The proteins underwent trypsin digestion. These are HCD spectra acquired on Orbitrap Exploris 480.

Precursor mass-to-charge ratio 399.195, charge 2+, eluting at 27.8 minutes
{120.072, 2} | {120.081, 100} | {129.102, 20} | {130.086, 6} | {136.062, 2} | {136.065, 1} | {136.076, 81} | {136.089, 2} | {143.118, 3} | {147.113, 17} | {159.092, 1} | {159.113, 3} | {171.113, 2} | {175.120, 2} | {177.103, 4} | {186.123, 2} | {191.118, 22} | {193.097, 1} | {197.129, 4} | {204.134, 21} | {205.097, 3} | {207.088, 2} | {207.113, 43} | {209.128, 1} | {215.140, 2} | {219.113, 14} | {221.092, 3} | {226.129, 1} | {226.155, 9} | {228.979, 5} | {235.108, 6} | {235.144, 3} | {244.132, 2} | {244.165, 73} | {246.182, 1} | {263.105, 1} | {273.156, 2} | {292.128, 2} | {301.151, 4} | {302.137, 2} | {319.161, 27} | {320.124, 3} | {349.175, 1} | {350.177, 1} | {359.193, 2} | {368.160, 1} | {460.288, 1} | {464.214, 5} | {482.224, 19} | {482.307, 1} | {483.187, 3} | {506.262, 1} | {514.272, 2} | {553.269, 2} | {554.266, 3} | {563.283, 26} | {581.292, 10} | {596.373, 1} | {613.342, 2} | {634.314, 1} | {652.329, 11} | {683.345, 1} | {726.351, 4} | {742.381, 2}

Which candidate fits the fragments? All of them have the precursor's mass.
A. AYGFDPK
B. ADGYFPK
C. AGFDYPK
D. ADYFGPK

A, sequence AYGFDPK. Ion matches (b and y): 8 for A, 3 for B, 3 for C and 3 for D.

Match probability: 99%
Assignments:
mz,ion
120.08,F immonium
129.10,y1-H2O
130.09,y1-NH3
136.08,Y immonium
147.11,y1
177.10,internal GF-CO
193.10,internal YG-CO
205.10,internal GF
207.11,a2
221.09,internal YG
226.16,y2-H2O
235.11,b2
244.17,y2
263.11,internal FD
292.13,b3
320.12,internal GFD
359.19,y3
368.16,internal YGF
483.19,internal YGFD
506.26,y4
563.28,y5
726.35,y6